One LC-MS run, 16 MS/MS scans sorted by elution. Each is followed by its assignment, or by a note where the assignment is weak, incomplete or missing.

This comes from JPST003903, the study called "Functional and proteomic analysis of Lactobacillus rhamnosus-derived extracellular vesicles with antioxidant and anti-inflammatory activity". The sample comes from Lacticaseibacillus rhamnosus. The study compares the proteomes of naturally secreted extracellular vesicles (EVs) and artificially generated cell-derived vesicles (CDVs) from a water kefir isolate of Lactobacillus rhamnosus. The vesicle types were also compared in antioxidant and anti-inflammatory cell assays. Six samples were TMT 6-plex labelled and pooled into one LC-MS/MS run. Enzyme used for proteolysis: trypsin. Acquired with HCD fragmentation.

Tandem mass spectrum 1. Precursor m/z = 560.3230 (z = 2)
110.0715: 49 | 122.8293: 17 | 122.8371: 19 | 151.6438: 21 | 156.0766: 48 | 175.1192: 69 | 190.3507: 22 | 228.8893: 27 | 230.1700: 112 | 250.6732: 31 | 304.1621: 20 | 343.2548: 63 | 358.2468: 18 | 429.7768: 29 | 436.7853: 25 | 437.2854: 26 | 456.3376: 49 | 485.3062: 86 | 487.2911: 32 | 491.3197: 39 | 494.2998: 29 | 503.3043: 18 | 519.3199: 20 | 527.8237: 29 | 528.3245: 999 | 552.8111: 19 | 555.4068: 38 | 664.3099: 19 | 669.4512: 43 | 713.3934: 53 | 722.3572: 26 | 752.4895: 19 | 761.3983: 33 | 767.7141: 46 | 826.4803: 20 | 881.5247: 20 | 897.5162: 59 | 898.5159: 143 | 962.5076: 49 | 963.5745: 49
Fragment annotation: y1 175.1192 | intact tag 230.1700 | y2 304.1621 | b1 343.2548 | b2 456.3376 | precursor-64(2+) 528.3245 | b3 555.4068 | y6 664.3099 | b5 669.4512 | y7-64 713.3934 | b6-64 752.4895 | b7-64 881.5247
Possible sequences:
#1 [+229.1629]-LIVGGM[+15.9949]ER (90%)
Error: -0.6 ppm
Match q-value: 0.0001
Species: Lacticaseibacillus rhamnosus

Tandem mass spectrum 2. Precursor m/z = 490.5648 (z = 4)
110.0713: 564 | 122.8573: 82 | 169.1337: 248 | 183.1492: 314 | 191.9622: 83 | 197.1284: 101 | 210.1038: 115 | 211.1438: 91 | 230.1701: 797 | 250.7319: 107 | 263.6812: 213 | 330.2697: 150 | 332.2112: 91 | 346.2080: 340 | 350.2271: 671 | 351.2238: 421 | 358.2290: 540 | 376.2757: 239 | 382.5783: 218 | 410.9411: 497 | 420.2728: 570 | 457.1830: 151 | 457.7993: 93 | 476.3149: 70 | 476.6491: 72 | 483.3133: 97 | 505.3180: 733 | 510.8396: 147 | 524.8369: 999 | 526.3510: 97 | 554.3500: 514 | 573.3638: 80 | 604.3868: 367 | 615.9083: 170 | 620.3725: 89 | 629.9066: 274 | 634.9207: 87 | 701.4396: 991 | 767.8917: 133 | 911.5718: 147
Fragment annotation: imm(H) 110.0713 | PV-28 internal 169.1337 | PL-28 internal 183.1492 | PV internal 197.1284 | PL internal 211.1438 | intact tag 230.1701 | b4(2+) 346.2080 | b5(3+) 350.2271 | y4(2+) 351.2238 | b1 358.2290 | y1 376.2757 | b6(3+) 382.5783 | b7(3+) 420.2728 | y2 505.3180 | b5(2+) 524.8369 | a3 526.3510 | b3 554.3500 | b6(2+) 573.3638 | y3 604.3868 | b7(2+) 629.9066 | y7(2+) 634.9207 | y4 701.4396 | y6 911.5718
Possible sequences:
#1 [+229.1629]-QPVHK[+229.1629]PLPVEK[+229.1629] (99%)
Error: +0.8 ppm
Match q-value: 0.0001
Species: Lacticaseibacillus rhamnosus

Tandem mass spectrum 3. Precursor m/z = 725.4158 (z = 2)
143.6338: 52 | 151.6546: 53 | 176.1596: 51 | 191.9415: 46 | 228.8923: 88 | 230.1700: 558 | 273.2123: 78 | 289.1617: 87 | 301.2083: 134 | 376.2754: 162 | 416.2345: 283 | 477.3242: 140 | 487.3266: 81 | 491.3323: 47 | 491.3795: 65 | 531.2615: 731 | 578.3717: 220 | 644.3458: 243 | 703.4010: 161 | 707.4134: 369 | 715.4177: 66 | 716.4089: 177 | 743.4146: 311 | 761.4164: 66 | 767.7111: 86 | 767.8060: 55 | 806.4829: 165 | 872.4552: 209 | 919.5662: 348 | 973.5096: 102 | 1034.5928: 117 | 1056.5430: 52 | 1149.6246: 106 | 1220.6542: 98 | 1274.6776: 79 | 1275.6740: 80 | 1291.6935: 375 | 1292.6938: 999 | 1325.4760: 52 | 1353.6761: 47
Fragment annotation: intact tag 230.1700 | a1 273.2123 | b1 301.2083 | y1 376.2754 | b2 416.2345 | y2 477.3242 | b3 531.2615 | y3 578.3717 | b4 644.3458 | y4 707.4134 | a5 715.4177 | precursor-18(2+) 716.4089 | b5 743.4146 | y5 806.4829 | b6 872.4552 | y6 919.5662 | b7 973.5096 | y7 1034.5928 | b8-18 1056.5430 | y8 1149.6246
Possible sequences:
#1 [+229.1629]-ADDLVETTK[+229.1629] (99%)
Error: +2.9 ppm
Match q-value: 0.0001
Species: Lacticaseibacillus rhamnosus

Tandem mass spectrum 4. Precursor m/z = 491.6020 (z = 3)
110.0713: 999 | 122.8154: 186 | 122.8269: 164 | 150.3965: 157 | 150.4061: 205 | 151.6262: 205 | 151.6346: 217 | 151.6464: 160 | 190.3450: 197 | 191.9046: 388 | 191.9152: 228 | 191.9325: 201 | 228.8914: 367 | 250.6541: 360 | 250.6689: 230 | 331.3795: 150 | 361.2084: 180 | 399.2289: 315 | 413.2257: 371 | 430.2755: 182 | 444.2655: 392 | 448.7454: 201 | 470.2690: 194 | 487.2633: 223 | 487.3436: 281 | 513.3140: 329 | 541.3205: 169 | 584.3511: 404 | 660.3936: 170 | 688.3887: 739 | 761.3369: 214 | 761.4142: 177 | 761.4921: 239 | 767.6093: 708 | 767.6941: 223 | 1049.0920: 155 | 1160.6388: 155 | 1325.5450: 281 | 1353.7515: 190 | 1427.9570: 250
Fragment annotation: imm(H) 110.0713 | b5(2+) 413.2257 | y4 430.2755 | b2 444.2655 | b6(2+) 448.7454 | precursor-64(3+) 470.2690 | y5-64 513.3140 | b3 541.3205 | y6-64 584.3511 | a4 660.3936 | b4 688.3887
Possible sequences:
#1 [+229.1629]-DVPFHAM[+15.9949]AIAR (99%)
Error: +2.2 ppm
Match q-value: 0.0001
Species: Lacticaseibacillus rhamnosus

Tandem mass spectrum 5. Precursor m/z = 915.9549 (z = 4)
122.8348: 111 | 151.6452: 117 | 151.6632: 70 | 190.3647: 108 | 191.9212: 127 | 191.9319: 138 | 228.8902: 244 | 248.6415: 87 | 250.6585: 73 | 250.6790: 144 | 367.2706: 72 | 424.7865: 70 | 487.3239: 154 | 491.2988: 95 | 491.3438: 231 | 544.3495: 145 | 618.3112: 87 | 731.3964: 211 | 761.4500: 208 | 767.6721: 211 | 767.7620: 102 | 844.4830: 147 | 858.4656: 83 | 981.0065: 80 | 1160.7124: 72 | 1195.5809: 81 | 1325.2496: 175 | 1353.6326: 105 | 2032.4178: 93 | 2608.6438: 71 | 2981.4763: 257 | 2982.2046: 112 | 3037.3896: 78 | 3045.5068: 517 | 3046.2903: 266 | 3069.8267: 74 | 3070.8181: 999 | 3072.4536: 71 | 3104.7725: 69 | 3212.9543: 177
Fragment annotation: y2(2+) 367.2706 | y3(2+) 424.7865 | y6(2+) 544.3495 | b4 618.3112 | b5 731.3964 | b6 844.4830 | y11(2+) 858.4656
Possible sequences:
#1 [+229.1629]-MADAIIEGNQGEDQEDDQEQQPAADK[+229.1629]K[+229.1629] (90%)
Error: +2.1 ppm
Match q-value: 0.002
Species: Lacticaseibacillus rhamnosus

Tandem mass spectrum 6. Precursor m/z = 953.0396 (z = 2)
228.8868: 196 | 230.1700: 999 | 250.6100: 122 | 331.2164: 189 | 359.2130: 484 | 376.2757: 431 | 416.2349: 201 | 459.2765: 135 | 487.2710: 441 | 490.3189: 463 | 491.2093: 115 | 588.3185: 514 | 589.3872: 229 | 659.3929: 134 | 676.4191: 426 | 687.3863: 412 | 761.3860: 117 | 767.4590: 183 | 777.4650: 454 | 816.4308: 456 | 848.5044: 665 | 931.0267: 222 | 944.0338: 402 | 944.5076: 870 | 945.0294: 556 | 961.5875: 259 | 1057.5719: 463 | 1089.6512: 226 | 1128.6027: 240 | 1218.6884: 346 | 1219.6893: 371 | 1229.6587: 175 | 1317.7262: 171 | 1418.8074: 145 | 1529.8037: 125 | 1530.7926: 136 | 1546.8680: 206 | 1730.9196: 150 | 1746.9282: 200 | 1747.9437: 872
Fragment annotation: intact tag 230.1700 | a1 331.2164 | b1 359.2130 | y1 376.2757 | b2 416.2349 | a3 459.2765 | b3 487.2710 | y2 490.3189 | b4 588.3185 | y3 589.3872 | a5 659.3929 | y4 676.4191 | b5 687.3863 | y5 777.4650 | b6 816.4308 | y6 848.5044 | precursor-18(2+) 944.0338 | y7 961.5875 | b8 1057.5719 | y8 1089.6512 | b9 1128.6027 | y9 1218.6884 | y9 M+1 1219.6893 | b10 1229.6587 | y11 1418.8074 | b13 1529.8037 | y13 1546.8680
Possible sequences:
#1 [+229.1629]-EGATVEQIATSVNK[+229.1629] (99%)
Error: +1.4 ppm
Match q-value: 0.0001

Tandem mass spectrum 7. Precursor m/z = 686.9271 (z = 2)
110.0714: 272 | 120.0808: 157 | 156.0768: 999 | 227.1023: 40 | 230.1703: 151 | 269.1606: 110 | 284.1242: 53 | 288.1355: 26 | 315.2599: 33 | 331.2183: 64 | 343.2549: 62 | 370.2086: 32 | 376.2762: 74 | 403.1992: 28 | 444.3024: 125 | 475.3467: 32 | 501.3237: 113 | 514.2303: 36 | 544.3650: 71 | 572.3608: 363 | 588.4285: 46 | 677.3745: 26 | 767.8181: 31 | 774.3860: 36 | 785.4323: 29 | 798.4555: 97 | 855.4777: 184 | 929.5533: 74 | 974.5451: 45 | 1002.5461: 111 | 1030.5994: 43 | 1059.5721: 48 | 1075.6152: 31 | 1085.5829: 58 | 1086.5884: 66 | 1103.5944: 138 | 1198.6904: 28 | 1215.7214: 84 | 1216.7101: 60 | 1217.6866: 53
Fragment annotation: intact tag 230.1703 | a1 315.2599 | b1 343.2549 | y1 376.2762 | b2 444.3024 | y2 475.3467 | y3 588.4285 | b5 785.4323 | y6 929.5533 | y7 1030.5994
Possible sequences:
#1 [+229.1629]-ITPEDIVK[+229.1629] (90%)
Error: +1.3 ppm
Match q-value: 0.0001

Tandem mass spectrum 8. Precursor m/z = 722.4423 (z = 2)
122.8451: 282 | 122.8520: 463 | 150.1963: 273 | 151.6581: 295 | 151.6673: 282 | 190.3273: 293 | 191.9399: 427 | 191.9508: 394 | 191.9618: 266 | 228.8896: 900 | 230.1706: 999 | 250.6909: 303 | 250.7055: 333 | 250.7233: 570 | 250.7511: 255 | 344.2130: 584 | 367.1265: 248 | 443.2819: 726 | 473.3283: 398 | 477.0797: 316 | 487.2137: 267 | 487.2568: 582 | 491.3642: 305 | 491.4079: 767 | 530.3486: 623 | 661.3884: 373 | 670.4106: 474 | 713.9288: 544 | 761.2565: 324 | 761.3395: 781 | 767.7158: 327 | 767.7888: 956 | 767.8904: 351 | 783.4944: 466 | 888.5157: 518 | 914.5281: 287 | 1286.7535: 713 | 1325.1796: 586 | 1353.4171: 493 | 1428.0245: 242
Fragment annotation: intact tag 230.1706 | b1 344.2130 | b2 443.2819 | y2 473.3283 | y3 530.3486 | y4 661.3884 | b4 670.4106 | precursor-17(2+) 713.9288 | b5 783.4944 | y6 888.5157 | b6 914.5281
Possible sequences:
#1 [+229.1629]-NVINLMGPK[+229.1629] (99%)
Error: +1.1 ppm
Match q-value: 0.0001

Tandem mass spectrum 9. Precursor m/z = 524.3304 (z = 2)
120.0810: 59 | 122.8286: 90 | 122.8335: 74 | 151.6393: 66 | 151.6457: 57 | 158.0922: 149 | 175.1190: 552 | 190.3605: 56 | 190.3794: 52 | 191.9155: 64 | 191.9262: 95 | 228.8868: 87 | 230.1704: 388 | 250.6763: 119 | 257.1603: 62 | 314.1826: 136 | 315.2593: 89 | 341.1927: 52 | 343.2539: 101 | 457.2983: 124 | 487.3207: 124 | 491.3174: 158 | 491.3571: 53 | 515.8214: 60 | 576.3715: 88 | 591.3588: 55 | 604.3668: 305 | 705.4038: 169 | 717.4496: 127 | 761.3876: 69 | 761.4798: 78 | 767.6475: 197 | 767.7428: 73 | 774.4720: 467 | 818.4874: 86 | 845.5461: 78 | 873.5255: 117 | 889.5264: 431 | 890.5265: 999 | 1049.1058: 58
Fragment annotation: imm(F) 120.0810 | y1-17 158.0922 | y1 175.1190 | intact tag 230.1704 | y2-17 257.1603 | y3-17 314.1826 | a1 315.2593 | b1 343.2539 | b2 457.2983 | precursor-17(2+) 515.8214 | a3 576.3715 | y5 591.3588 | b3 604.3668 | y6 705.4038 | b4 717.4496 | b5 774.4720
Possible sequences:
#1 [+229.1629]-INFLGVR (99%)
Error: +2.2 ppm
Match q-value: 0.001

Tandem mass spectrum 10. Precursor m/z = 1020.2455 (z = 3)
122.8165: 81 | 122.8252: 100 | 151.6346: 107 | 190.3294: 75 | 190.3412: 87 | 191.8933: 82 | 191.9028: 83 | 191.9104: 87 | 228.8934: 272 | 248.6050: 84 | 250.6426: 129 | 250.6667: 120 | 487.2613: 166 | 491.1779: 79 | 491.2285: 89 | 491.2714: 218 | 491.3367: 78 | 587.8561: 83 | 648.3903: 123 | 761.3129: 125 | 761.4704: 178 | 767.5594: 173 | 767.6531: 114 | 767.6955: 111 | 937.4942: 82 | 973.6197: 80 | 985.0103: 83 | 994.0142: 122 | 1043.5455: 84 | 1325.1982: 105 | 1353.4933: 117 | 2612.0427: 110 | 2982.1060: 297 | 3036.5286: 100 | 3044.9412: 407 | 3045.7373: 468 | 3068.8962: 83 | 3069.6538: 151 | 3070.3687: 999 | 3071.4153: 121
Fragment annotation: b6(2+) 587.8561 | y4 648.3903 | y5 761.4704 | y7 973.6197 | b14-18(2+) 985.0103 | b14(2+) 994.0142 | b15(2+) 1043.5455
Possible sequences:
#1 [+229.1629]-NK[+229.1629]PQFTPNVDTGDNVIVINASK[+229.1629] (60%)

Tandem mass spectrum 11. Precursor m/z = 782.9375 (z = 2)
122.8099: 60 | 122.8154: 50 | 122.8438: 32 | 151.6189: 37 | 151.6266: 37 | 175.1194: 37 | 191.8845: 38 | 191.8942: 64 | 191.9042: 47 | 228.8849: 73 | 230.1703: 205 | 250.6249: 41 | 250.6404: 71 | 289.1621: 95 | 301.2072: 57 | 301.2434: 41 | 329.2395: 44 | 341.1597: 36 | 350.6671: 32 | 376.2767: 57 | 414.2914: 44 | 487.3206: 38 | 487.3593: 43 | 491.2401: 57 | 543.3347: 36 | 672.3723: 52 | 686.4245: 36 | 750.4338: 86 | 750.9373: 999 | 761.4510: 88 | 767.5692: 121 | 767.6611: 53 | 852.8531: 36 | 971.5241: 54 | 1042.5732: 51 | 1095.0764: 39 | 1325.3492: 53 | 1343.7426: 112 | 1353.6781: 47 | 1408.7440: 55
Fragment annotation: intact tag 230.1703 | b1 301.2072 | y1 376.2767 | b2 414.2914 | b3 543.3347 | b4 672.3723 | precursor-64(2+) 750.9373 | b7 971.5241
Possible sequences:
#1 [+229.1629]-AIEEVEAAM[+15.9949]K[+229.1629] (90%)
Error: +1.3 ppm
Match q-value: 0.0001
Species: Lacticaseibacillus rhamnosus

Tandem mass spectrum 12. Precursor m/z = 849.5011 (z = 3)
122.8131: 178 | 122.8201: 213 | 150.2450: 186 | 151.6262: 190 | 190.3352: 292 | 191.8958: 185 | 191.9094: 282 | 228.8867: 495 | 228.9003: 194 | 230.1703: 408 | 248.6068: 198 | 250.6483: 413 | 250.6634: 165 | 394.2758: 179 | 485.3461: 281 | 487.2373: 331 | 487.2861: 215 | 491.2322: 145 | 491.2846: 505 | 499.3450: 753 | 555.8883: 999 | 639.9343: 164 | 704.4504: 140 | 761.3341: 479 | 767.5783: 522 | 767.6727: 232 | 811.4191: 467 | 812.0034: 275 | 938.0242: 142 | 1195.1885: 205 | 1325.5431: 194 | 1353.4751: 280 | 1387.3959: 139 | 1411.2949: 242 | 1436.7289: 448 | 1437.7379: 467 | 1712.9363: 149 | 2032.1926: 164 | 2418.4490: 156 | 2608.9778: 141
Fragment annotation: intact tag 230.1703 | b3(2+) 394.2758 | b5(2+) 499.3450 | b6(2+) 555.8883 | b8(2+) 639.9343 | b9(2+) 704.4504 | y6 811.4191 | b11(2+) 812.0034 | y12 1436.7289 | y12 M+1 1437.7379
Possible sequences:
#1 [+229.1629]-TVK[+229.1629]PILPAETNLPQWPQR (90%)
Error: +1.1 ppm
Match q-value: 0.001

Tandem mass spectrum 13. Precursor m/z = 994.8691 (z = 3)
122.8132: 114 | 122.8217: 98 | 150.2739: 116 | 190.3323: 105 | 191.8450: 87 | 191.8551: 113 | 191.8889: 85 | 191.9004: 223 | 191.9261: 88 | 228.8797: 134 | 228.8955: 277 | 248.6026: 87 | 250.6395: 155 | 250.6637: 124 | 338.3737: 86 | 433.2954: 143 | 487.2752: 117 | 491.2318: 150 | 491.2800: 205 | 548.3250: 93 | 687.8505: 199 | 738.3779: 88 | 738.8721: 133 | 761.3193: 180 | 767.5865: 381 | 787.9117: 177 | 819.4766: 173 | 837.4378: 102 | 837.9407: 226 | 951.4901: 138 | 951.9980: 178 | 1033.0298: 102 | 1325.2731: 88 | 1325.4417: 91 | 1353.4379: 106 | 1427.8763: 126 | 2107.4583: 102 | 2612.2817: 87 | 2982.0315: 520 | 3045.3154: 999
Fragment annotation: y2 433.2954 | y3 548.3250 | b9(2+) 687.8505 | b10(2+) 738.3779 | b11(2+) 787.9117 | y6 819.4766 | b12(2+) 837.4378 | b14(2+) 951.4901 | b14(2+) M+1 951.9980 | b15(2+) 1033.0298
Possible sequences:
#1 [+229.1629]-DDK[+229.1629]AAENGDTVVIDYVGTIDGK[+229.1629] (90%)
Error: +1.8 ppm
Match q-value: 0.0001
Species: Lacticaseibacillus rhamnosus

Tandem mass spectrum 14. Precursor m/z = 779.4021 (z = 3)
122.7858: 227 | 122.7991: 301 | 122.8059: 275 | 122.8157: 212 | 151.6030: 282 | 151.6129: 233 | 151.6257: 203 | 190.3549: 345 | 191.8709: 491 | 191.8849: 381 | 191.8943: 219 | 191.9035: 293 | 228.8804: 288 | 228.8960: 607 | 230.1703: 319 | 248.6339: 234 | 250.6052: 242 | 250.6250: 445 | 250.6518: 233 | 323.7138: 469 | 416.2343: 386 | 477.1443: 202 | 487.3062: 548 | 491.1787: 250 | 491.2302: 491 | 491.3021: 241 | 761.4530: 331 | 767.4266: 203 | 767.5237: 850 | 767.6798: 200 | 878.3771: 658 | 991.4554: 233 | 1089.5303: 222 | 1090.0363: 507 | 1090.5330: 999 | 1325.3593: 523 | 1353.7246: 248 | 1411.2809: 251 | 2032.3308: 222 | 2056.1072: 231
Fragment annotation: intact tag 230.1703 | y3(2+) 323.7138 | b2 416.2343 | y4 761.4530 | b6 878.3771 | b7 991.4554 | b8 1090.5330
Possible sequences:
#1 [+229.1629]-ADSMEDIVEAVEGDNK[+229.1629]R (90%)
Error: +4.8 ppm
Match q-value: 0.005
Species: Lacticaseibacillus rhamnosus

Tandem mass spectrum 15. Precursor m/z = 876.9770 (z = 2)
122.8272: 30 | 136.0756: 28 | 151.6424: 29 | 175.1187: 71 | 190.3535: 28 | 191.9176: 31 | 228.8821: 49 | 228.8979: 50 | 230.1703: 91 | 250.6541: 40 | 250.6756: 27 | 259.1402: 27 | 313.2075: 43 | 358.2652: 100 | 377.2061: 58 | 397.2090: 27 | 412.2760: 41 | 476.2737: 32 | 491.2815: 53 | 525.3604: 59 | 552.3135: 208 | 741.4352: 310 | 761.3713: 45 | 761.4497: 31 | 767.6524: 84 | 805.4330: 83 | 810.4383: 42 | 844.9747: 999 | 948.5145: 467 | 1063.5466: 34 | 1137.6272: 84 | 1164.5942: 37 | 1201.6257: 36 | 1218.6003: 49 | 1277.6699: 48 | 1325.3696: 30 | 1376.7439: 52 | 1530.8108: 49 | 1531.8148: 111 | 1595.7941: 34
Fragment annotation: imm(Y) 136.0756 | y1 175.1187 | intact tag 230.1703 | y2-17 259.1402 | b1 377.2061 | DPIA internal 397.2090 | b2-64 412.2760 | b2 476.2737 | b3-64 525.3604 | y4 552.3135 | b5-64 741.4352 | b5 805.4330 | precursor-64(2+) 844.9747 | y8 948.5145 | y9 1063.5466 | b9-64 1137.6272 | y10 1164.5942 | b9 1201.6257 | y11 1277.6699 | y12 1376.7439
Possible sequences:
#1 [+229.1629]-M[+15.9949]VLTDPIADYLTR (99%)
Error: +3.6 ppm
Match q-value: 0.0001
Species: Lacticaseibacillus rhamnosus

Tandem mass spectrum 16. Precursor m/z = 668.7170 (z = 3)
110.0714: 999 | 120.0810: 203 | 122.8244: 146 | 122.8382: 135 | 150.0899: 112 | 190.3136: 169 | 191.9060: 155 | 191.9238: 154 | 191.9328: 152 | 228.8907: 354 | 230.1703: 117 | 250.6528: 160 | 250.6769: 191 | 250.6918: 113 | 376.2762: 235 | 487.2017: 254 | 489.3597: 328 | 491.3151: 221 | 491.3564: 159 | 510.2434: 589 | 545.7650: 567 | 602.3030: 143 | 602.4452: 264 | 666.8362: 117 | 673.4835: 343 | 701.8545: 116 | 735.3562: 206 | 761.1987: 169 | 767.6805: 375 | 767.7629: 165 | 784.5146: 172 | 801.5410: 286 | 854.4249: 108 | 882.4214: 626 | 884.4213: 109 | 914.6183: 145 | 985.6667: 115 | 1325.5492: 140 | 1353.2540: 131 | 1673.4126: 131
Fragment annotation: imm(H) 110.0714 | imm(F) 120.0810 | intact tag 230.1703 | y1 376.2762 | y2 489.3597 | b7(2+) 510.2434 | b8(2+) 545.7650 | b9(2+) 602.3030 | y3 602.4452 | y4 673.4835 | b11(2+) 701.8545 | b5 735.3562 | y5-17 784.5146 | y5 801.5410 | a6 854.4249 | b6 882.4214 | y6 914.6183 | y7 985.6667
Possible sequences:
#1 [+229.1629]-MGSETFHALQALLK[+229.1629] (99%)
Error: +0.6 ppm
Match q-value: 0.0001
Species: Lacticaseibacillus rhamnosus